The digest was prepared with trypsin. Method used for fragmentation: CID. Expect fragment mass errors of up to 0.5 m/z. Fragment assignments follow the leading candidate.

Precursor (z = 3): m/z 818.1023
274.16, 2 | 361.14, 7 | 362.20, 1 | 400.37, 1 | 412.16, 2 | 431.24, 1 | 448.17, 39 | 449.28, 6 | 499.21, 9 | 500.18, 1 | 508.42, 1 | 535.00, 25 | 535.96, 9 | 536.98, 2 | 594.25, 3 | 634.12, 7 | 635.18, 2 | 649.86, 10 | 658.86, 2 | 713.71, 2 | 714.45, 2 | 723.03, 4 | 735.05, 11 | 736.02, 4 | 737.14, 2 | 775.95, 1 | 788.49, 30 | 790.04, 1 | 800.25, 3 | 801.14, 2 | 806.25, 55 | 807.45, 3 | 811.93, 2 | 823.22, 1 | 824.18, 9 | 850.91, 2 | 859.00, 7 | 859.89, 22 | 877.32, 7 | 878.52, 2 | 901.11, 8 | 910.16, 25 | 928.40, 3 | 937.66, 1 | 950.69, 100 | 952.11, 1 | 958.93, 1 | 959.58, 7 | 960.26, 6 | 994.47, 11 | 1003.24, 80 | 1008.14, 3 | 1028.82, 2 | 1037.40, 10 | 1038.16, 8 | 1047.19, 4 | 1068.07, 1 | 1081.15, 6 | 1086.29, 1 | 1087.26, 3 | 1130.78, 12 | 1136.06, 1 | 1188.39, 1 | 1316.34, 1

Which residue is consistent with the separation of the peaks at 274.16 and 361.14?
The spacing comes out at 86.98. That corresponds to serine (S), residue mass 87.03.

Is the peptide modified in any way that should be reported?
Yes, as follows: a TMT 6/10/11-plex tag on the N-terminus.

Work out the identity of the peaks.
y_2 +VR: 274.16
y_3 +S: 361.14
y_4 +S: 448.17
y_5 +S: 535.00
y_6 +V: 634.12
y_7 +T: 735.05
y_8 +A: 806.25
y_9 +A: 877.32
b_3 +(+229.16)-GLV: 499.21
b_6 +STL: 800.25
b_7 +Q: 928.40
b_12²⁺: 723.03
b_13²⁺ +M: 788.49
b_14²⁺ +A: 824.18
b_15²⁺ +A: 859.89
b_16²⁺ +T: 910.16
b_17²⁺ +V: 959.58
b_18²⁺ +S: 1003.24
b_11-H2O²⁺: 649.86
b_17-H2O²⁺: 950.69
b_19-H2O²⁺: 1037.40
b_21-H2O²⁺: 1130.78
b_18-H2O²⁺ or b_18-NH3²⁺: 994.47
y_3 isotope: 362.20
y_4 isotope: 449.28
b_3 isotope: 500.18
y_5 isotope: 535.96
y_6 isotope: 635.18
y_7 isotope: 736.02
b_6 isotope: 801.14
y_8 isotope: 807.45
y_9 isotope: 878.52

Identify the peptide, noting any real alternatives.
(+229.16)-GLVSTLQSATEQMAATVSSSVR
Estimated probability: 0.99

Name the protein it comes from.
Enhancer of mRNA-decapping protein 4 (Edc4, Q3UJB9), residues 1181 to 1202.

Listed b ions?
b3, b6, b7, b12, b13, b14, b15, b16, b17 and b18.